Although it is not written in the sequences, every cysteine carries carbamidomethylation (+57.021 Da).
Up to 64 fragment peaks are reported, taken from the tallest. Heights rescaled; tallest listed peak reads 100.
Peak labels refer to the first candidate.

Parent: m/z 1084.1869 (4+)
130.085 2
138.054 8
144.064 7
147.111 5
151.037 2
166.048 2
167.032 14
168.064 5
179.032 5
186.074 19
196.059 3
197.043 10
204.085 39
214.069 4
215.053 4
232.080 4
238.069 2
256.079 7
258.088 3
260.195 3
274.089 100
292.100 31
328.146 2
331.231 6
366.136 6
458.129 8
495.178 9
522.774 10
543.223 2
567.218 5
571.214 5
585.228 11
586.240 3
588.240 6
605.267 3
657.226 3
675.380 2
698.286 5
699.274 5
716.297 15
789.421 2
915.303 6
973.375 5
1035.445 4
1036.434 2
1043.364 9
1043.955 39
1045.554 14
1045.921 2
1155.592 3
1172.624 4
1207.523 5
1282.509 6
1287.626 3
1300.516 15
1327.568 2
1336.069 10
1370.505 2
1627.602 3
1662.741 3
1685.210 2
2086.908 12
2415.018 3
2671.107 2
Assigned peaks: no ion series assigned
Sequences that fit: not identified
Measured neutral mass: 4332.718 Da

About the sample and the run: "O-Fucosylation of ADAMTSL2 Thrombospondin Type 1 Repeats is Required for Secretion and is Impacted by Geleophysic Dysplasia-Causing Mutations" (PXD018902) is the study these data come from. Organism: Mus musculus. Experimental condition: strain: HEK293T (expression host); material: purified recombinant ADAMTSL2-Myc-6xHis protein. The sample was digested using trypsin. Instrument used: Q Exactive. Fragmentation used: HCD.